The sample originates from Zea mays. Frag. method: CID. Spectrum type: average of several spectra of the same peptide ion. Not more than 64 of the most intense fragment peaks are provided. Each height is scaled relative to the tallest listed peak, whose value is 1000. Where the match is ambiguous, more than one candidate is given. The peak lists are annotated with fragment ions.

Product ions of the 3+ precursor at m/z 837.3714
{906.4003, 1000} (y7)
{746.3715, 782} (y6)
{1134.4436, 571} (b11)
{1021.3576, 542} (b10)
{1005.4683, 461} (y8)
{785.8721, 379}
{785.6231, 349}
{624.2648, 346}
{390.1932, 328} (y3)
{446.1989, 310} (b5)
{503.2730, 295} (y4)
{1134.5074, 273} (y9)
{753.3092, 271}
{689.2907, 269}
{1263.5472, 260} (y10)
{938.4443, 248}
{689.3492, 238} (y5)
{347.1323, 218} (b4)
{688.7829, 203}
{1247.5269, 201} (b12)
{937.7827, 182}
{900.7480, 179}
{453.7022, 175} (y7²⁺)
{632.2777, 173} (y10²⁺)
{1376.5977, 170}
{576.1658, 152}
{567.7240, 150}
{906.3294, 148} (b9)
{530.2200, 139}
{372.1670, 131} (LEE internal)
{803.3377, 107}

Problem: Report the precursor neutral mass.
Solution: Subtract 1.00728 from the m/z and multiply the result by 3: 2509.092 Da.

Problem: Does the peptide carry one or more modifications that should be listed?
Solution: Yes, list oxidation on M1, carbamidomethylation on C9 and carbamidomethylation on C16.

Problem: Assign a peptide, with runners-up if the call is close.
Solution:
  M[Oxidation]GAAVGQDC[Carbamidomethyl]DLLEEVC[Carbamidomethyl]GWINEK (prob. 99%)